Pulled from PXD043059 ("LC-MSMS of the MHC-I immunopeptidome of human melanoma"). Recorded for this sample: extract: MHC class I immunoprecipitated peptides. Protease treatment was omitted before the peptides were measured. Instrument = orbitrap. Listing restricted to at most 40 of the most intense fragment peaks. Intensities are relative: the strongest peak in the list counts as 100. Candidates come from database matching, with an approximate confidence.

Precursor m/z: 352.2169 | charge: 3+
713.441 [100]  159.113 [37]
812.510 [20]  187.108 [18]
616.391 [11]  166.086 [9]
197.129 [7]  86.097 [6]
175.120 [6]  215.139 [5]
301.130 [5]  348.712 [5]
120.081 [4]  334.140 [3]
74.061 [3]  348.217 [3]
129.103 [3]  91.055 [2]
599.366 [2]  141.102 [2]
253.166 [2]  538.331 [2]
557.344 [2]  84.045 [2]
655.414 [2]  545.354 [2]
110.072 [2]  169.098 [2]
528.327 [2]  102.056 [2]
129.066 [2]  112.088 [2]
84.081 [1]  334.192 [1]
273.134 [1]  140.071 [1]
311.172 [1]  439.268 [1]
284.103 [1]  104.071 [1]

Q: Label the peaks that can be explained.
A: y1+ +R (175.120), y4+ +TLR (545.354), y5+ +A (616.391), y6+ +P (713.441), y7+ +V (812.510), y4-NH3+ (528.327), y5-NH3+ (599.366), y6-H2O++ (348.217), y6-NH3++ (348.712), a1+ (102.056), a2+ (215.139), int(PA-CO) (141.102), int(PA) (169.098), int(VP) (197.129), Imm-T (74.061), Imm-E-H2O (84.045), Imm-L/I (86.097), Imm-R-NH3 (112.088)

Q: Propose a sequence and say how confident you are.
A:
1) EIVPATLRR	98%

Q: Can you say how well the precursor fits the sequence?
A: Calculated m/z 352.2171 implies an error of -0.6 ppm.

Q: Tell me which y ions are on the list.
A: y1, y4, y5, y6 and y7.